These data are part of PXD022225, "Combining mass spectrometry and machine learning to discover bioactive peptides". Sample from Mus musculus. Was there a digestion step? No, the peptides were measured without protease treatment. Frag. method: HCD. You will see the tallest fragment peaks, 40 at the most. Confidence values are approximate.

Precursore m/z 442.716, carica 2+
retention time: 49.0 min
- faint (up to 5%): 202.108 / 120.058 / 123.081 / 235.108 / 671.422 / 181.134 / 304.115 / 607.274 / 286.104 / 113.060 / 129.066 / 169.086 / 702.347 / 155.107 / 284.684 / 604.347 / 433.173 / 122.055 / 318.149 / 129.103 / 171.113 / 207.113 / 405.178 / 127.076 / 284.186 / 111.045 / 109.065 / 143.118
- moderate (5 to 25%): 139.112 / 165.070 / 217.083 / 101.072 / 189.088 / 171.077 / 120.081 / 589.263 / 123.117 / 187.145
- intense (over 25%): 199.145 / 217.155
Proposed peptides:
  TDSFVGLM(ox)-(amid) (confidence 0.99)
Calculated mass: 883.4110 Da
Intensity explained: 21%
Cleavages seen: 4 of 7
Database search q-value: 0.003
Source protein: Protachykinin-1 (Tac1, P41539)
Observed mass: 883.417 Da
Residues the ladder does not order: T1-D2, F4-G6
Ions assigned: 165.070 y1 | 217.083 b2 | 304.115 b3 | 607.274 b6 | 101.072 y1-CH4SO | 604.347 y6-CH4SO | 286.104 b3-H2O | 433.173 b4-H2O | 589.263 b6-H2O | 702.347 b7-H2O | 189.088 a2 | 120.081 imm. F